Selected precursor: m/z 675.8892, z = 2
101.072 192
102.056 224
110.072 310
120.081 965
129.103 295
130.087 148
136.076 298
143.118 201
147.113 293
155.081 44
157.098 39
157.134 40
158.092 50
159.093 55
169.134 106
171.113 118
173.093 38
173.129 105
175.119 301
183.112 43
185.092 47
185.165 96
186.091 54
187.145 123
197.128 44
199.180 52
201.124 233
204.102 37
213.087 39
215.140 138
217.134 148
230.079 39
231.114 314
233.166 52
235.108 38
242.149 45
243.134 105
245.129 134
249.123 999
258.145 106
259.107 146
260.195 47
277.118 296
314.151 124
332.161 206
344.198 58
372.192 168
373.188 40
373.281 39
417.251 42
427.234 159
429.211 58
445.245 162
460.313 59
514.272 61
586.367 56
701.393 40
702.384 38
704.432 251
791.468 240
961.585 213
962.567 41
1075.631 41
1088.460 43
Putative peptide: EFLGLSPFSLIK
How sure: 99%
PTMs: none
Chemical formula: C66H103N13O17
Calculated monoisotopic mass: 1349.7595 Da
Share of listed intensity explained: 66%
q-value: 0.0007
Protein match: HAUS augmin-like complex subunit 6 (HAUS6, Q7Z4H7)
Location: 382-393
Peaks accounted for: 102.056 is a1, 120.081 is Imm-F, 129.103 is y1-H2O, 130.087 is y1-NH3, 143.118 is LG-CO internal, 147.113 is y1, 157.098 is SP-CO internal, 171.113 is LG internal, 173.129 is LS-CO internal, 183.112 is LS-H2O internal, 185.092 is SP internal, 201.124 is LS internal, 217.134 is PF-CO internal, 235.108 is FS internal, 245.129 is PF internal, 249.123 is a2, 258.145 is GLS internal, 259.107 is b2-H2O, 260.195 is y2, 277.118 is b2, 314.151 is SPF-H2O internal, 332.161 is SPF internal, 372.192 is b3-H2O, 373.281 is y3, 429.211 is b4-H2O, 445.245 is LSPF internal, 460.313 is y4, 704.432 is y6, 791.468 is y7, 961.585 is y9

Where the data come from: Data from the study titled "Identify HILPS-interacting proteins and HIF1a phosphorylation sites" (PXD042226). Organism of origin: Homo sapiens. Conditions of this sample: material: in vitro kinase reaction (recombinant GST-HIF1a); treatment: kinase: PLK1 T210D (active). Peptides were generated by digestion with trypsin. The mass spectrometer used was Q Exactive, with HCD as the fragmentation method.